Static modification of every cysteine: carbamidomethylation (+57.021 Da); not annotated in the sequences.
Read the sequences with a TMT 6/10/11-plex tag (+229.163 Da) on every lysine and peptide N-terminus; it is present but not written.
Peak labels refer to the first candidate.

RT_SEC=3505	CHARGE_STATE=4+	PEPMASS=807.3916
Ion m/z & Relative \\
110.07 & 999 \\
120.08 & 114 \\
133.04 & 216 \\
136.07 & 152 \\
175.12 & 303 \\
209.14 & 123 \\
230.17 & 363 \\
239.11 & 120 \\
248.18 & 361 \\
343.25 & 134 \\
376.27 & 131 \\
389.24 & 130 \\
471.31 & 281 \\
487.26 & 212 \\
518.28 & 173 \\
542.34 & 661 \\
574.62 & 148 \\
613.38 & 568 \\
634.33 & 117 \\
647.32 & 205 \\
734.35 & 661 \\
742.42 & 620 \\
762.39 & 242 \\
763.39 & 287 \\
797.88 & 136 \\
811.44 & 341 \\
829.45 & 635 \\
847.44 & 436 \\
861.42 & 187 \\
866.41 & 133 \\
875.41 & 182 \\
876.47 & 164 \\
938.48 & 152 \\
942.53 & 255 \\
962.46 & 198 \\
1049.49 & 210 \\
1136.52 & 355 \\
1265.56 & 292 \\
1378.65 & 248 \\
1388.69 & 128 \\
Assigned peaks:
  110.07 H immonium
  133.04 C(cam) immonium
  175.12 y1
  230.17 intact tag
  343.25 b1
  389.24 y3
  471.31 b2
  518.28 y4
  542.34 b3
  613.38 b4
  647.32 y5
  734.35 y6
  742.42 b5
  797.88 b13-H2O(2+)
  811.44 b6-H2O
  829.45 b6
  847.44 y7
  866.41 b14-H2O(2+)
  875.41 b14(2+)
  942.53 b7
  962.46 y8
  1049.49 y9
  1136.52 y10
  1265.56 y11
  1378.65 y12
  1388.69 b11
Best match: LQAAESLCSAQHSHVIESSDLSEETIR [confident]
Monoisotopic mass: 3225.5775 Da | Precursor error: -12.4 ppm | Cleavages seen: 20 of 26 | Neutral mass: 3225.537 Da | Order not fixed by the main ion series: C8-Q11, H12-H14, T25-I26

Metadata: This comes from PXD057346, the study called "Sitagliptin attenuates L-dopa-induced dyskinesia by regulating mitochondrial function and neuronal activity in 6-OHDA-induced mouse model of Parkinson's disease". The biological material was derived from Mus musculus. The sample: run type: fraction series; material: striatum; mixed conditions: vehicle + L-dopa and sitagliptin + L-dopa; fraction: fraction 09. Proteolytic enzyme: trypsin. Instrument: Orbitrap Exploris 240 (fragmentation by HCD).